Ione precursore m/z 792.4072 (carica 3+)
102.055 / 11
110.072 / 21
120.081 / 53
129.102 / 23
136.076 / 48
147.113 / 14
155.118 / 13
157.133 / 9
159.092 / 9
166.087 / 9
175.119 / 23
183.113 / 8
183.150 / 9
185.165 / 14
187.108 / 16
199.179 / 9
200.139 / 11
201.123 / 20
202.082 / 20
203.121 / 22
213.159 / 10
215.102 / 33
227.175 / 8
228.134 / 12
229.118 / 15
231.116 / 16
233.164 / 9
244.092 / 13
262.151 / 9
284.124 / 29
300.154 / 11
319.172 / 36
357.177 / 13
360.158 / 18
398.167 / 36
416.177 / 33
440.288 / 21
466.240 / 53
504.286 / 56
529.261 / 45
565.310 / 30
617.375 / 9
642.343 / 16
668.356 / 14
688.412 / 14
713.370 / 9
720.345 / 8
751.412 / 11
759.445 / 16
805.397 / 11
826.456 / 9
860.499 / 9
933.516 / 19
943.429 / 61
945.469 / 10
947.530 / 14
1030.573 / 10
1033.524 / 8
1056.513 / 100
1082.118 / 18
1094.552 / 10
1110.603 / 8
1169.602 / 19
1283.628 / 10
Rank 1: VMEVNFLSYVVM(ox)STAALPM(ox)LK (0.99)
Theoretical neutral mass: 2374.1986 Da
Precursor mass error: +0.5 ppm
Intensity explained: 28%
Bonds covered: 11 of 20
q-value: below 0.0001
Fragment ions:
102.055	imm. E
120.081	imm. F
129.102	y1-H2O
136.076	imm. Y
147.113	y1
203.121	a2
231.116	b2
360.158	b3
440.288	y4-CH4SO
504.286	y4
617.375	y5
688.412	y6
720.345	b6
759.445	y7
860.499	y8
947.530	y9
1094.552	y10

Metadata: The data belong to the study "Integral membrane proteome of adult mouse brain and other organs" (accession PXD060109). Sample from Mus musculus. Sample details: genotype: wild type; material: lung; extract: integral membrane fraction (carbonate-extracted); time: adult. The digest was prepared with trypsin.